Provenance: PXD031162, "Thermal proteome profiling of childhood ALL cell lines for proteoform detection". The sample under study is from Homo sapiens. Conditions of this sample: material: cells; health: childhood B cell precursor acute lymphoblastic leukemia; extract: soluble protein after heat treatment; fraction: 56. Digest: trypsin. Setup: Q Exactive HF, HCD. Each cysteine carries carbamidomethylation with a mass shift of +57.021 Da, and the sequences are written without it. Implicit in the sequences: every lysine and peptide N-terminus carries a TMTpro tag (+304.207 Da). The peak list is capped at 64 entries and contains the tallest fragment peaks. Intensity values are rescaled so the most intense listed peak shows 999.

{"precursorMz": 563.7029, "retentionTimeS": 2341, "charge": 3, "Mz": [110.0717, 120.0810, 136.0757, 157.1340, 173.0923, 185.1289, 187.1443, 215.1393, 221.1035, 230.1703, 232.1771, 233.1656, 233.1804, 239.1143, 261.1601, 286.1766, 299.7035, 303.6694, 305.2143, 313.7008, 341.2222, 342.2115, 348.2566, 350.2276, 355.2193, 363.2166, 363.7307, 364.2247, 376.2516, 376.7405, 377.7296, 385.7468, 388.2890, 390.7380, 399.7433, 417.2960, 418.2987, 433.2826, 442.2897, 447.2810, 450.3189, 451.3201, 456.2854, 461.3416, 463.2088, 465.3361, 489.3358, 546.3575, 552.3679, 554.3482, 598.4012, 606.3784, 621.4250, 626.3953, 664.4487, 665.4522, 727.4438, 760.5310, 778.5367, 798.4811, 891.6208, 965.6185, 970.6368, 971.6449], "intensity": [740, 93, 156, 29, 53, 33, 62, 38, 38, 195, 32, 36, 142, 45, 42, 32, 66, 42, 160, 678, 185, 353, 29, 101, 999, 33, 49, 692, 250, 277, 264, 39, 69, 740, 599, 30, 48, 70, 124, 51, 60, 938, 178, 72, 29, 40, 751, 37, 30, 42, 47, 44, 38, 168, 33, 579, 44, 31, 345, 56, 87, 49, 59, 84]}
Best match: AIHTAILTLK
How sure: 0.99
Not ruled out: nothing close
PTMs: only the fixed ones
Chemical formula: C66[13C]14H139N15[15N]4O19
Theoretical neutral mass: 1688.0846 Da
Precursor error: +1.4 ppm
Matched intensity: 74%
Backbone bonds with an ion: 8 of 9
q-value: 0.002
From protein: Proteasome subunit alpha type-2 (PSMA2, P25787)
Residues: 187-196
Termini: one end was not made by the enzyme
Peak annotations: y1 (451.3201), y3 (665.4522), y4 (778.5367), y5 (891.6208), b1 (376.2516), b2 (489.3358), b3 (626.3953), b3(2+) (313.7008), b4 (727.4438), b4(2+) (364.2247), b5 (798.4811), b5(2+) (399.7433), b6(2+) (456.2854), y4-H2O (760.5310), b4-H2O(2+) (355.2193), b5-H2O(2+) (390.7380), b6-H2O(2+) (447.2810), b8-H2O(2+) (554.3482), a1 (348.2566), a2 (461.3416), a3 (598.4012), AI-CO internal (157.1340), TA internal (173.0923), AI internal (185.1289), LT-CO internal (187.1443), LT internal (215.1393), HT-H2O internal (221.1035), HT internal (239.1143), TAI internal (286.1766), imm(H) (110.0717), whole tag (305.2143)